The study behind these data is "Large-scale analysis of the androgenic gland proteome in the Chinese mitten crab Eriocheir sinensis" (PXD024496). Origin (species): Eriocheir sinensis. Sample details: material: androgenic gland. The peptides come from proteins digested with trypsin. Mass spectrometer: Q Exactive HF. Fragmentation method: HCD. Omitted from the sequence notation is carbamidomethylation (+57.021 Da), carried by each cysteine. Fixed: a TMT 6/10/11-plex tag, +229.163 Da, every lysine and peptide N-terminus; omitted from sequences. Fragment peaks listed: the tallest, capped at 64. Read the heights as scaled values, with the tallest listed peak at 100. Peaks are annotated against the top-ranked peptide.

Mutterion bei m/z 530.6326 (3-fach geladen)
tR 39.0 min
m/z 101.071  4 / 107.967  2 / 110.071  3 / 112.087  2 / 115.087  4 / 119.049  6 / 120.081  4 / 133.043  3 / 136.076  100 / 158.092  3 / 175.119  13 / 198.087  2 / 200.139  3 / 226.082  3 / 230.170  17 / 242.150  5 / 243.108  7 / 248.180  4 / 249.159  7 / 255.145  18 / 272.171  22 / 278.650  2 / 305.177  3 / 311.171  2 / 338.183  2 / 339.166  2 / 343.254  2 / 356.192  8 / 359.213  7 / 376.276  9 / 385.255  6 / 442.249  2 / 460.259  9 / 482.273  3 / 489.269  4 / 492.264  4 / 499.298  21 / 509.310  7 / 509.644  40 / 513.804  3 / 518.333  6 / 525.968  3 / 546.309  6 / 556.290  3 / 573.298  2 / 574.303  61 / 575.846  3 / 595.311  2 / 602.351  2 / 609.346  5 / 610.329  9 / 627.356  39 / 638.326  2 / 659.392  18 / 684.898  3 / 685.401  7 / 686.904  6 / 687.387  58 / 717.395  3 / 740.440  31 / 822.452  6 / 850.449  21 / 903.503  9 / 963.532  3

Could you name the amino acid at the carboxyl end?
R, arginine.

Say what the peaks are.
175.119 y_1, 272.171 y_2, 385.255 y_3, 499.298 y_4, 627.356 y_5, 740.440 y_6, 903.503 y_7, 359.213 b_1, 460.259 b_2, 574.303 b_3, 687.387 b_4, 850.449 b_5, 963.532 b_6, 158.092 y_1-NH3, 255.145 y_2-NH3, 482.273 y_4-NH3, 610.329 y_5-NH3, 442.249 b_2-H2O, 556.290 b_3-H2O, 546.309 a_3, 659.392 a_4, 822.452 a_5, 242.150 IQ internal, 243.108 QN internal, 356.192 IQN internal, 101.071 imm Q, 112.087 imm R-NH3, 136.076 imm Y, 230.170 intact tag

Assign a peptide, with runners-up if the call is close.
ETNLYIQNIPR
Match confidence: very strong

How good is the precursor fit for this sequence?
The calculated m/z equals 530.6331; accordingly, the error equals -1.0 ppm.